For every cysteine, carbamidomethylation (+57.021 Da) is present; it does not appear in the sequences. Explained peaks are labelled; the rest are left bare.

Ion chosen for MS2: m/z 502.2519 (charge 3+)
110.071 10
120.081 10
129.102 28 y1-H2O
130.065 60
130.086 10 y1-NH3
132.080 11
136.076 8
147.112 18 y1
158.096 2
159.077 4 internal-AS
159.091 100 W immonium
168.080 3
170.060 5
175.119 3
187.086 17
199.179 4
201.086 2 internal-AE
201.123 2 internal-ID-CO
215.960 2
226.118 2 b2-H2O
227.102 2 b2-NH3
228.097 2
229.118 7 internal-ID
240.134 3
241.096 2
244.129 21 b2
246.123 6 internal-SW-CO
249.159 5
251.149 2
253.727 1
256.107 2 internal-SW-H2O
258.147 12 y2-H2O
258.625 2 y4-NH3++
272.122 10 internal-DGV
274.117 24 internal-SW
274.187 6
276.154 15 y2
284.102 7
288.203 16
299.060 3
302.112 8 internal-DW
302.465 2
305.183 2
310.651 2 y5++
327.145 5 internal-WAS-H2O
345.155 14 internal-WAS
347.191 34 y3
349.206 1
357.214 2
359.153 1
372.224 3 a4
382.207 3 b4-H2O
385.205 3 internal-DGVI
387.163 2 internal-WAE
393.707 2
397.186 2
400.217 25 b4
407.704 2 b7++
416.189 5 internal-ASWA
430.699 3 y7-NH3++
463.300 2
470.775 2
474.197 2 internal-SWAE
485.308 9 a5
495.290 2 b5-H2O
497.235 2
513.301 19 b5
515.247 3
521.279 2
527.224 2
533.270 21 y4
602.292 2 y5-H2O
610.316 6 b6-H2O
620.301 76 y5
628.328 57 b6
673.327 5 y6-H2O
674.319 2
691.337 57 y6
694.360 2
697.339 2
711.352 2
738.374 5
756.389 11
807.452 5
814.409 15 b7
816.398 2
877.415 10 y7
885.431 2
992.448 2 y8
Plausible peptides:
1) KDGVIDWASWAEK | 99%
Calculated mass: 1503.7358 Da
Share of listed intensity explained: 73%
Protein: Nucleoside diphosphate kinase (A0A7M7GFR3)
Neutral mass: 1503.734 Da

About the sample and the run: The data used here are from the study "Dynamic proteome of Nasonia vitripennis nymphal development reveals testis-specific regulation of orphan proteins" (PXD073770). The material is from Nasonia vitripennis. The enzyme used for digestion was trypsin. Acquisition instrument: Q Exactive HF.